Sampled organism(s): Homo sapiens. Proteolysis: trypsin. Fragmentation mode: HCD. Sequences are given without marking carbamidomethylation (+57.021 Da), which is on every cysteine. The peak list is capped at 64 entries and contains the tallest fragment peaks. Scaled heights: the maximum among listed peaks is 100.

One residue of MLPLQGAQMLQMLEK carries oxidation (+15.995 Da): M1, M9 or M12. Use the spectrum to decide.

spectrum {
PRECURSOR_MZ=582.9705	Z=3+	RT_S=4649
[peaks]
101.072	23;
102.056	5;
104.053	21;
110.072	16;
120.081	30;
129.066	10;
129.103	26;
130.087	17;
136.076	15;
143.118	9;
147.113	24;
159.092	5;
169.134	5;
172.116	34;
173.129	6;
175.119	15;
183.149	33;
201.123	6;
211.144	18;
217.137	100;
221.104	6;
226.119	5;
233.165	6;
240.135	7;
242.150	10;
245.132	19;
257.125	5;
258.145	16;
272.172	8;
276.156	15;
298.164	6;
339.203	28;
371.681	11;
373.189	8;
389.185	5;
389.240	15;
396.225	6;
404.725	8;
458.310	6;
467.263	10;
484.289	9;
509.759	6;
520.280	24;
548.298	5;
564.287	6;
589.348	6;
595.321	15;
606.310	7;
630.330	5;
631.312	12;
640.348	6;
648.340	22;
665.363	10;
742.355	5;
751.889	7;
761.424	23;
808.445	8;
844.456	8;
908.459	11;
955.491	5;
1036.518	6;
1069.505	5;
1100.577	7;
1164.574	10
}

The site is M9, that is, MLPLQGAQM(+15.99)LQMLEK. The modification must be on M9, not on M12, to fit y4 at 520.280, y5 at 648.340 and y6 at 761.424. A modification at M9 accounts for b2 at 245.132, y7 at 908.459 and y10 at 1164.574, whereas one at M1 does not.

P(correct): 99%
Explained peaks:
- y1, 147.113
- y2, 276.156
- y3, 389.240
- y4, 520.280
- y5, 648.340
- y6, 761.424
- y7, 908.459
- y8, 1036.518
- y10, 1164.574
- y13 2+, 751.889
- b2, 245.132
- b6, 640.348
- y1-H2O, 129.103
- y1-NH3, 130.087
- y2-H2O, 258.145
- y5-H2O, 630.330
- y5-NH3, 631.312
- y7-CH4SO, 844.456
- y8-H2O 2+, 509.759
- y10-CH4SO, 1100.577
- a2, 217.137
- internal GA, 129.066
- internal LP-CO, 183.149
- internal LP, 211.144
- internal LQ, 242.150
- internal QGA, 257.125
- internal PLQ, 339.203
- internal LQM, 373.189
- internal QM(+15.99)L, 389.185
- internal PLQG, 396.225
- internal PLQGA, 467.263
- internal PLQGAQ, 595.321
- imm. Q, 101.072
- imm. E, 102.056
- imm. M, 104.053